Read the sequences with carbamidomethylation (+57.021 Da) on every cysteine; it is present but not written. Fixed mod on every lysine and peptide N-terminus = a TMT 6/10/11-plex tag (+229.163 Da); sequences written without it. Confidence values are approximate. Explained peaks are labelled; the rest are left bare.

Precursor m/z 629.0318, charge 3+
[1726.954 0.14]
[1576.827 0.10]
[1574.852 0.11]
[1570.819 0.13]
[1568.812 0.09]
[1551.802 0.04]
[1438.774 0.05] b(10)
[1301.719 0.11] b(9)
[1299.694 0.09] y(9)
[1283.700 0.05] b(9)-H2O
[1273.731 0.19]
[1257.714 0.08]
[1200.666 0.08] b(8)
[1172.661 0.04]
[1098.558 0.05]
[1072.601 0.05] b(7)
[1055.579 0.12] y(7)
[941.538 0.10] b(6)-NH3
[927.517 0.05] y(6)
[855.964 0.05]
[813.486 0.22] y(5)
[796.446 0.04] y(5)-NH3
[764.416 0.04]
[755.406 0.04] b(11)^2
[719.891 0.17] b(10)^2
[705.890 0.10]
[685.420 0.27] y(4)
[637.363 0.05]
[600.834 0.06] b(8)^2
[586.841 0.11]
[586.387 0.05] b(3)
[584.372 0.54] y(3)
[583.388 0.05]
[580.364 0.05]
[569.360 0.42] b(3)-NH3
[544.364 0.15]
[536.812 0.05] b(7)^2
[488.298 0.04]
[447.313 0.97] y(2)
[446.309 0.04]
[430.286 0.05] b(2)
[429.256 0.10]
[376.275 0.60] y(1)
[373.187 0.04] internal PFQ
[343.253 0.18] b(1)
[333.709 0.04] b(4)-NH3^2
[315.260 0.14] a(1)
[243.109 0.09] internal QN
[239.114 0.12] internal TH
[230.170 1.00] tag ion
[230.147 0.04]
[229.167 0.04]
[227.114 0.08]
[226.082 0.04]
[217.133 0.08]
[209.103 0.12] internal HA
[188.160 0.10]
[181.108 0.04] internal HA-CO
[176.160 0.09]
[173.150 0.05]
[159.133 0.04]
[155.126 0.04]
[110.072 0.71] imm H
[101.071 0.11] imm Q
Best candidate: LSRPFQNQTHAK
Confidence in the match: 0.99
Could also be: none
Molecular formula: C78[13C]8H139N23[15N]2O22 | Theoretical neutral mass: 1884.0736 Da

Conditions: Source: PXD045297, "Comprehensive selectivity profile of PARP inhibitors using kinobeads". Taxonomy: Homo sapiens. The sample: material: lysate mix of HEK293, K-562, HepG2 cells and placenta; method: kinobeads pull-down, TMT labelled. The proteins were cleaved with trypsin.